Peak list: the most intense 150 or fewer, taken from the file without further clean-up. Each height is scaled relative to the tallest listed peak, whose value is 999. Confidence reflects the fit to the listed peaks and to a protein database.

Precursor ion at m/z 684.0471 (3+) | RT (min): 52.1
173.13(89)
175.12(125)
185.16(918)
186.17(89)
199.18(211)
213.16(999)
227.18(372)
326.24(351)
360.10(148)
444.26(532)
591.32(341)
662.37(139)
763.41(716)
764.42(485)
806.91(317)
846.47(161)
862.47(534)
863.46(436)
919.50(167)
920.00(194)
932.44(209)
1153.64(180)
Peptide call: VLLLVDDEYKVTAFPATR
Reliability: very strong
Modifications: none
Intensity explained: 84%
Observed mass: 2049.119 Da
Fragment matches:
175.12,y1
444.26,y4
591.32,y5
662.37,y6
763.41,y7
862.47,y8
1153.64,y10
919.50,y16^2+
213.16,b2
326.24,b3
185.16,a2
199.18,int. LL-CO
227.18,int. LL
360.10,int. DDE
186.17,a2 isotope
764.42,y7 isotope
920.00,y16^2+ isotope

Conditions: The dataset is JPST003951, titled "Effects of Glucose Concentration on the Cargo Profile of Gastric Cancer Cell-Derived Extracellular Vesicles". Sample species: Mus musculus. The sample: strain: GAN-KP gastric cancer cells; material: extracellular vesicles from conditioned medium. Digestion: trypsin. Data were collected on Q Exactive.